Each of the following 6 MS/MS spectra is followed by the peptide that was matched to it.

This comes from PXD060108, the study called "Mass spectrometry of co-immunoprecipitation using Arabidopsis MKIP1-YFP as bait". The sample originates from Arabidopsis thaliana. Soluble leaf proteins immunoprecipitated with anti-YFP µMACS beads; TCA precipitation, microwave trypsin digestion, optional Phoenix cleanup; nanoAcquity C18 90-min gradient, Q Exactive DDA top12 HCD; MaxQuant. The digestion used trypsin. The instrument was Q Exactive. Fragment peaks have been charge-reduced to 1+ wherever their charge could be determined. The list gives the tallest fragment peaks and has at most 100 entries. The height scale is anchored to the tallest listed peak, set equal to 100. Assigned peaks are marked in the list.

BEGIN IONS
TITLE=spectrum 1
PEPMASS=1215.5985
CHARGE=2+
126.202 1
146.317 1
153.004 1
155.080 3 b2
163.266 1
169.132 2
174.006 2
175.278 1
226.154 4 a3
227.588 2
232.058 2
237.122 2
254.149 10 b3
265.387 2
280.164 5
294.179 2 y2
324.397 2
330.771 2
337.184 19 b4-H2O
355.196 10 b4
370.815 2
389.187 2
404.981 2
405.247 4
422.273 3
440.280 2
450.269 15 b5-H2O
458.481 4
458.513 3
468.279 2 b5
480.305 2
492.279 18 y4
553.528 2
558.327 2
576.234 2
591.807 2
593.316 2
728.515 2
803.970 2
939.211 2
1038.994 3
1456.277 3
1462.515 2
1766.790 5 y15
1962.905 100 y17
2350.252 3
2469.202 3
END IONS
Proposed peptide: GPVTIPVGEMSESNYYLTPTFK (prob. 90%)
Bonds covered: 7 of 21
Order not shown by the fragments: G1-P2, P6-V7, G8-T18, P19-T20, F21-K22

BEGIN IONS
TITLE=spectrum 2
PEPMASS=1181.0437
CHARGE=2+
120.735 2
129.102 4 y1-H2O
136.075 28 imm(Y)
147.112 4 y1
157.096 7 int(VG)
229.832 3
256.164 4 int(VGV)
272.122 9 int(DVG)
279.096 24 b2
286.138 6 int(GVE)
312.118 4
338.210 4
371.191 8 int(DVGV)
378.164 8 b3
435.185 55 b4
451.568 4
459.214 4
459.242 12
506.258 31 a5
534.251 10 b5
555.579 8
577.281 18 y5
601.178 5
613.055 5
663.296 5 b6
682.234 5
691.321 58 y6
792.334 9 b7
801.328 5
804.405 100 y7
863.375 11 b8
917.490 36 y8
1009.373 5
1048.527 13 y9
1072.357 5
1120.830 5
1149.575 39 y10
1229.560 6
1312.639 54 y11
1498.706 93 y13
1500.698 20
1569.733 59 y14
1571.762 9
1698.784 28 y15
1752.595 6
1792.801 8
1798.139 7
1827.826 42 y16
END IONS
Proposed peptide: YDVGVEEAGEYTMILNSDEVK (prob. 99%)
Bonds covered: 15 of 20
Order not shown by the fragments: Y1-D2, G9-E10, S17-V20

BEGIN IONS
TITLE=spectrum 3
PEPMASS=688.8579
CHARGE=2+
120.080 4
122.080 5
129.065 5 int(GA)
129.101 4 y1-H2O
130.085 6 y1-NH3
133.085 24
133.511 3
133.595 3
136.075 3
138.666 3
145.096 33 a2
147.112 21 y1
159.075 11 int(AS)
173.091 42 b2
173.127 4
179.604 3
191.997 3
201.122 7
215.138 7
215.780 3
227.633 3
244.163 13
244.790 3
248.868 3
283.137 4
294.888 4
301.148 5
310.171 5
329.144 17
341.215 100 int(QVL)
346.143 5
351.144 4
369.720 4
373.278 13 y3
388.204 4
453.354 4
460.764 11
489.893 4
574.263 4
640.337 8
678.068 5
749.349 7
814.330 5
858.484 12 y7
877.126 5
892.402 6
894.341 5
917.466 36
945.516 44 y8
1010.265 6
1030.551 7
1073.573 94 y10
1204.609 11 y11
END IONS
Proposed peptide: TAMGASEEQVLLK (prob. 99%)
Bonds covered: 6 of 12
Order not shown by the fragments: T1-A2, G4-A5, E7-V10

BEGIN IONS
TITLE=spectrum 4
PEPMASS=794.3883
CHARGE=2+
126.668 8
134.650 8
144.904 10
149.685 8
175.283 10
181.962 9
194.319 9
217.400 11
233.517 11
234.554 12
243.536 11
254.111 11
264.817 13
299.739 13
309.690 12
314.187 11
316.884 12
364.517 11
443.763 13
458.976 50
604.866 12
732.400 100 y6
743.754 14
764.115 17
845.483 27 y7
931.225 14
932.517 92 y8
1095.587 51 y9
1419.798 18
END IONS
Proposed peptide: SEEFYSLPFNLNK (prob. 90%)
Bonds covered: 4 of 12
Order not shown by the fragments: S1-F4, P8-K13

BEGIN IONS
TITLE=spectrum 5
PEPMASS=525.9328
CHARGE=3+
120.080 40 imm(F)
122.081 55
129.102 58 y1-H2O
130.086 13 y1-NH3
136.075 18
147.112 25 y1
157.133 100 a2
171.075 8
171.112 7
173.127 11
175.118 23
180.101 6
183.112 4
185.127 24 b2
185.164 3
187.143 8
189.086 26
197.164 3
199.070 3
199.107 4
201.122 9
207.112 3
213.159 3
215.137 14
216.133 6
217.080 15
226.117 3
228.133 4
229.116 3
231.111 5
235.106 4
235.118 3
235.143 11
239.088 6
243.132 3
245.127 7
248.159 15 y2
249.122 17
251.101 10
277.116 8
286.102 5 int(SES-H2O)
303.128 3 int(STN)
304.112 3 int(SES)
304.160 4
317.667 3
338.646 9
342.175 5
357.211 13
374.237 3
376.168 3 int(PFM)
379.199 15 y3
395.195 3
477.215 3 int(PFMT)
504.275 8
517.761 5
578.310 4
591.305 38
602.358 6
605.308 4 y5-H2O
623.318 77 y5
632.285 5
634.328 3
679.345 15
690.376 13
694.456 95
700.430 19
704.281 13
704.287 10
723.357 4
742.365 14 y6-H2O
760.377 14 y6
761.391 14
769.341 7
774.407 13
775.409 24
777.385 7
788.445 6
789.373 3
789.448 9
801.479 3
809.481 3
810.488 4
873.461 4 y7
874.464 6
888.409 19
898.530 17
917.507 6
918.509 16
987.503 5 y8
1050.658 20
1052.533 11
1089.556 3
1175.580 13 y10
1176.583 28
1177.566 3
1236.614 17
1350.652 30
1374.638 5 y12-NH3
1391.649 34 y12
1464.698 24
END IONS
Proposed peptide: ALSESTNLHPFMTK (prob. 99%)
Bonds covered: 9 of 13
Order not shown by the fragments: A1-L2, S3-E4, S5-T6, P10-F11

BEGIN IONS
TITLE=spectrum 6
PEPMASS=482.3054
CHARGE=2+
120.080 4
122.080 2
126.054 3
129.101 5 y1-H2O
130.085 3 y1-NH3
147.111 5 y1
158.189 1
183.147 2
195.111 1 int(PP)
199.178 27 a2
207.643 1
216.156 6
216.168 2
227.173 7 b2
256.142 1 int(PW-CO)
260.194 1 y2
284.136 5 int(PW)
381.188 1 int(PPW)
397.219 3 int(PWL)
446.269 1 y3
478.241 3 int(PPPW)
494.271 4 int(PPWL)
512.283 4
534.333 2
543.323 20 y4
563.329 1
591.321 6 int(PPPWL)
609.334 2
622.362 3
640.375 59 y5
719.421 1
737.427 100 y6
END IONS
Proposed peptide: ILPPPWLK (prob. 99%)
Bonds covered: 6 of 7
Order not shown by the fragments: none